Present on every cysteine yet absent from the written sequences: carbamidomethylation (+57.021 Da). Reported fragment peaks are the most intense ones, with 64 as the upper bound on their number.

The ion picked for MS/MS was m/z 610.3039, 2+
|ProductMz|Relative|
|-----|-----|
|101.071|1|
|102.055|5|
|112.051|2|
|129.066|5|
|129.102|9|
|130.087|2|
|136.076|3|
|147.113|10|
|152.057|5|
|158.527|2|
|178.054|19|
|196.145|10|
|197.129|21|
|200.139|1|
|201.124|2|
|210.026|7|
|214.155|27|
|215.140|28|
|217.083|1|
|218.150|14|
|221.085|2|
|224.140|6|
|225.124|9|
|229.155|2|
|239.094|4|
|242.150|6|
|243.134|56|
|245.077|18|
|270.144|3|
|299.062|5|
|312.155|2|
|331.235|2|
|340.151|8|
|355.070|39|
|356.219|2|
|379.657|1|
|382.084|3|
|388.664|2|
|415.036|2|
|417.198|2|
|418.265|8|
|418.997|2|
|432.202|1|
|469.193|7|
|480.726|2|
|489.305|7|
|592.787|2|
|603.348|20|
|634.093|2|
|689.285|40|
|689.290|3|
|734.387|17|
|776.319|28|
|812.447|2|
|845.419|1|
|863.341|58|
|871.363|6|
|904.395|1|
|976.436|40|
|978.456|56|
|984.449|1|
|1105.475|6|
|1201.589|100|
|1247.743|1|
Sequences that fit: {"QIDEMNASIAK": 0.99}
Modifications: none | Chemical formula: C50H86N14O19S | Theoretical neutral mass: 1218.5914 Da | Mass error: +1.5 ppm | Share of listed intensity explained: 30% | Bond coverage: 8 of 10 | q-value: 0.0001 | Species: Escherichia coli | Residues whose order the peaks leave open: Q1-I2, D3-E4
Peak assignments: 101.071 [a1], 102.055 [E immonium], 129.102 [y1-18], 130.087 [y1-17], 147.113 [y1], 200.139 [y2-18], 201.124 [y2-17], 214.155 [a2], 218.150 [y2], 224.140 [b2-18], 225.124 [b2-17], 242.150 [b2], 331.235 [y3], 340.151 [b3-17], 418.265 [y4], 469.193 [b4-17], 480.726 [y9-18^2], 489.305 [y5], 603.348 [y6], 734.387 [y7], 845.419 [y8-18], 871.363 [b8-18], 978.456 [y9], 984.449 [b9-18]

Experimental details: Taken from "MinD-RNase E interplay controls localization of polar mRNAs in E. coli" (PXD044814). Sample organism: Escherichia coli. Minicells purified and lysed; anti-GFP pull-down of MS2-GFP-bound mRNA-protein complexes; on-bead trypsin digestion, C18 stage tips; nano-UPLC (Easy-nLC1000) 240-min gradient on Q Exactive Plus, HCD; MaxQuant/Perseus analysis. Sample details: strain: chi1488 (minicell-producing); material: minicells (cell poles); extract: anti-GFP pull-down of MS2-GFP-bound RNA, on-bead tryptic digest. Digestion was done with trypsin. Spectra from Q Exactive Plus. Fragment peaks have been charge-reduced to 1+ wherever their charge could be determined.